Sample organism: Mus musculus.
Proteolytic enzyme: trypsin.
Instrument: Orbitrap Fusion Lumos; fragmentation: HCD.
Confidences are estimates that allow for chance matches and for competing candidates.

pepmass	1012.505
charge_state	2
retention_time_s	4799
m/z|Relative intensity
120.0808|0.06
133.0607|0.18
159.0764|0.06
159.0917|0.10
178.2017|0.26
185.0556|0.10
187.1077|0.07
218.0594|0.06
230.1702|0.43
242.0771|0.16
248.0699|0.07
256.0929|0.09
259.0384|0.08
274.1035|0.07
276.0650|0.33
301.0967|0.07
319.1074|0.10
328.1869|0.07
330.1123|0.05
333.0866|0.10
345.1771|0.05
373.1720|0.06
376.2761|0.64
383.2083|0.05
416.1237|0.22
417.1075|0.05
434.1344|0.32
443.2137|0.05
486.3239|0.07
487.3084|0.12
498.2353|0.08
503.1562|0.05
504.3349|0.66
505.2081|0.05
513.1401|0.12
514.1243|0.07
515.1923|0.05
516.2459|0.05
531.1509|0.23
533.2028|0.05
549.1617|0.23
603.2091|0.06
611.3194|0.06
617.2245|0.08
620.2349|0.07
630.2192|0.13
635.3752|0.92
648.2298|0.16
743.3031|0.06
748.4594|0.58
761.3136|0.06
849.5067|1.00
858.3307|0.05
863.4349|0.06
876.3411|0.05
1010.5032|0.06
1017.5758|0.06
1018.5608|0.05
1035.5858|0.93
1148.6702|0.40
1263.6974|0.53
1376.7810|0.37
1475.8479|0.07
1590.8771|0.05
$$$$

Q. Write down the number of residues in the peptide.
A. Its length is 15 residues.

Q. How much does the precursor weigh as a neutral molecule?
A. 2022.995 Da; that is (m/z − 1.00728) times 2.

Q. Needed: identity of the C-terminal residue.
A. Lysine (K).

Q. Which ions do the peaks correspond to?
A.
- 376.2761: y1 +K[+229.1629]
- 504.3349: y2 +Q
- 635.3752: y3 +M
- 748.4594: y4 +L
- 849.5067: y5 +T
- 1035.5858: y6 +W
- 1148.6702: y7 +L
- 1263.6974: y8 +D
- 1376.7810: y9 +L
- 1475.8479: y10 +V
- 1590.8771: y11 +D
- 276.0650: b2 +DC[+57.0215]
- 333.0866: b3 +G
- 434.1344: b4 +T
- 549.1617: b5 +D
- 648.2298: b6 +V
- 761.3136: b7 +L
- 876.3411: b8 +D
- 486.3239: y2-H2O
- 487.3084: y2-NH3
- 1017.5758: y6-H2O
- 1018.5608: y6-NH3
- 416.1237: b4-H2O
- 531.1509: b5-H2O
- 630.2192: b6-H2O
- 743.3031: b7-H2O
- 858.3307: b8-H2O
- 248.0699: a2
- 620.2349: a6
- 159.0764: int GT
- 218.0594: int C[+57.0215]G
- 256.0929: int GTD-H2O
- 274.1035: int GTD
- 301.0967: int C[+57.0215]GT-H2O
- 319.1074: int C[+57.0215]GT
- 328.1869: int DVL
- 373.1720: int GTDV
- 443.2137: int DVLD
- 516.2459: int DLWT
- 159.0917: immonium W
- 230.1702: tag ion

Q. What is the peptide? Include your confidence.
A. DC[+57.0215]GTDVLDLWTLMQK[+229.1629] (confident, 99%)

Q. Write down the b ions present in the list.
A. b2, b3, b4, b5, b6, b7 and b8.

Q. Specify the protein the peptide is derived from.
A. Isoamyl acetate-hydrolyzing esterase 1 homolog (Iah1, Q9DB29), residues 172 to 186.

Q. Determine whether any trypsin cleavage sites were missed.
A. There are none.

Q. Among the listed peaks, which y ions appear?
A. y1, y2, y3, y4, y5, y6, y7, y8, y9, y10 and y11.